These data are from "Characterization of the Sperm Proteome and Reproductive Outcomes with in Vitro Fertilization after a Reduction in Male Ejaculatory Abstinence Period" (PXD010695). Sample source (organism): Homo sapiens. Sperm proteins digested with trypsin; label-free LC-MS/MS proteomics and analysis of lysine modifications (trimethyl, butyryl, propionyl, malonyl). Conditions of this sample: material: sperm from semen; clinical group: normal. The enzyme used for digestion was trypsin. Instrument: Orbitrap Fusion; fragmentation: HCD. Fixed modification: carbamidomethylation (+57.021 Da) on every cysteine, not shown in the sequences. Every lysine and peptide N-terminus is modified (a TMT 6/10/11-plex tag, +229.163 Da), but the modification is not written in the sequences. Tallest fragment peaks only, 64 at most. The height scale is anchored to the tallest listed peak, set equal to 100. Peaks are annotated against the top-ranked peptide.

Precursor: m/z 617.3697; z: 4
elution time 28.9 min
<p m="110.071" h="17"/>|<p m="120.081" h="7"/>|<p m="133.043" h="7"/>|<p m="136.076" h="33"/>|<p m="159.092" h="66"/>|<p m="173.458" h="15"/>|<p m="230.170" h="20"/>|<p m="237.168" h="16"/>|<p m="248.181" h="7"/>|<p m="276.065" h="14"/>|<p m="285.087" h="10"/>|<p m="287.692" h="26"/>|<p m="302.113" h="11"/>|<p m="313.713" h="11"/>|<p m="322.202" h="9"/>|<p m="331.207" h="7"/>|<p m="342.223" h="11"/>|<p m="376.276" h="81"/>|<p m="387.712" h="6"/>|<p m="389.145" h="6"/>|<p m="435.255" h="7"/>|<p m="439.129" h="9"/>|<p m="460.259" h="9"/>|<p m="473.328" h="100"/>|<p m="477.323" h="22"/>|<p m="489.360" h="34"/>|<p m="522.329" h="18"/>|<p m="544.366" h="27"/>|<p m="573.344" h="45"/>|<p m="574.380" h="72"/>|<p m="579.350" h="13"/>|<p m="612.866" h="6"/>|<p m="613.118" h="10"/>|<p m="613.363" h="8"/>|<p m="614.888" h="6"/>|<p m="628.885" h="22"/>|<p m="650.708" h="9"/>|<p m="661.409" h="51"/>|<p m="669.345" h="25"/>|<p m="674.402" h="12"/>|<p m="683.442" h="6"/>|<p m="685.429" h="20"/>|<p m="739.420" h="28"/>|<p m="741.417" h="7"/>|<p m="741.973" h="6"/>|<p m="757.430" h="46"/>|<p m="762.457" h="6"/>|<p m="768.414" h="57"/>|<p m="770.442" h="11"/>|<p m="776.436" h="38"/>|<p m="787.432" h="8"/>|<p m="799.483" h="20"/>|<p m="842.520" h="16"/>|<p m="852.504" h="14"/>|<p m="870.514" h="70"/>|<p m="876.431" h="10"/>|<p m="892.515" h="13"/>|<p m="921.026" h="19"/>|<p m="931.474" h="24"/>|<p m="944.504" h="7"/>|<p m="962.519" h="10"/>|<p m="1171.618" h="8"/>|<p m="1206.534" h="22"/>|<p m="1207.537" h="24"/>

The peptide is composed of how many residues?
The peptide is 16 residues long.

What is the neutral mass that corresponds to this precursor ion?
Result 2465.450 Da; calc: (m/z − 1.00728) × 4.

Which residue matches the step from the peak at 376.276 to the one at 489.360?
The separation is 113.084, consistent with leucine or isoleucine (L/I) at residue mass 113.084.

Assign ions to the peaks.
{"376.276": "y1", "489.360": "y2", "313.713": "y3++", "683.442": "y4", "342.223": "y4++", "435.255": "y6++", "522.329": "b5++", "579.350": "b6++", "628.885": "b7++", "685.429": "b8++", "741.973": "b9++", "799.483": "b10++", "892.515": "b12++", "921.026": "b13++", "612.866": "precursor-H2O++++", "613.118": "precursor-NH3++++", "110.071": "immonium H", "230.170": "intact tag", "613.363": "precursor-NH3++++ isotope"}

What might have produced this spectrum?
DLKLDNVLLDADGHIK - 99%
Likely interfering peptide: FYEVYCDVAPK [z=3] - y2 473.328, y3 544.366, b3 669.345, b4 768.414, b5 931.474, b7 1206.534